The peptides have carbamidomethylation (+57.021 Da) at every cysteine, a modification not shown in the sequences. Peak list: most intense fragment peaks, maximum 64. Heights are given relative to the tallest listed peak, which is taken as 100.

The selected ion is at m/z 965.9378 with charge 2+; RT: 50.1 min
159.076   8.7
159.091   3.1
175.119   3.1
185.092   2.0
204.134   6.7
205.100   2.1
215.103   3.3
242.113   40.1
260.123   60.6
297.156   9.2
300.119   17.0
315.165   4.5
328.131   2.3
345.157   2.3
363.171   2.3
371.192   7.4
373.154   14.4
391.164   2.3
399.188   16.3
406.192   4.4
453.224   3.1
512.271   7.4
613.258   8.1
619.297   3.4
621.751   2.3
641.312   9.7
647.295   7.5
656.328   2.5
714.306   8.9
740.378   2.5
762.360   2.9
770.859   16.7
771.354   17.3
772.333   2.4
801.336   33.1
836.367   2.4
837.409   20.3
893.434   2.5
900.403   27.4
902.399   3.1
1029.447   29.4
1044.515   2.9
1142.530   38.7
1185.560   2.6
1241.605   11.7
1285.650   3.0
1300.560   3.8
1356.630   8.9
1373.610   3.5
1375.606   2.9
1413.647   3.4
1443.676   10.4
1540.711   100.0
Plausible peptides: {"SATMPSDVLEVSTCFMR": "confident"}
Modified residues: only the fixed ones
Monoisotopic mass: 1929.8635 Da
Precursor error: -1.2 ppm
Explained intensity: 80%
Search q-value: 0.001
Protein: Eukaryotic initiation factor 4A (NEZAVI_LOCUS6332, A0A9P0H688)
Location: 229-245
Organism: Nezara viridula
Measured neutral mass: 1929.861 Da
Termini: one end was not made by the enzyme
Residues whose order the peaks leave open: S1-A2, P5-S6, F15-M16
Fragment matches: y13 at 1540.71 | b3 at 260.12 | b3-H2O at 242.11 | y9 at 1142.53 | y6 at 801.34 | y8 at 1029.45 | y7 at 900.40 | y13^2+ isotope at 771.35 | int(PSD) at 300.12 | y13^2+ at 770.86 | int(PSDV) at 399.19 | b4-H2O at 373.15 | y10 at 1241.61 | int(PSDVLE) at 641.31 | y11 at 1356.63 | y5 at 714.31 | b2 at 159.08 | y4 at 613.26 | int(PSDVL) at 512.27 | int(DV) at 215.10 | y1 at 175.12 | y3 at 453.22 | b4 at 391.16 | a4 at 363.17 | int(PS) at 185.09

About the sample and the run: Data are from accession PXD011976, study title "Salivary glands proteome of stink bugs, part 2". The sample under study is from Nezara viridula. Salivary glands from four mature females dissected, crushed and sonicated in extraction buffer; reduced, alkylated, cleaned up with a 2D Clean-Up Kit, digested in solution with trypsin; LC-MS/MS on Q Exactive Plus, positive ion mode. Sample details: material: salivary glands; sex and stage: mature female; extract: soluble protein extract, trypsin digest. The enzyme used for digestion was trypsin. MS used: Q Exactive Plus.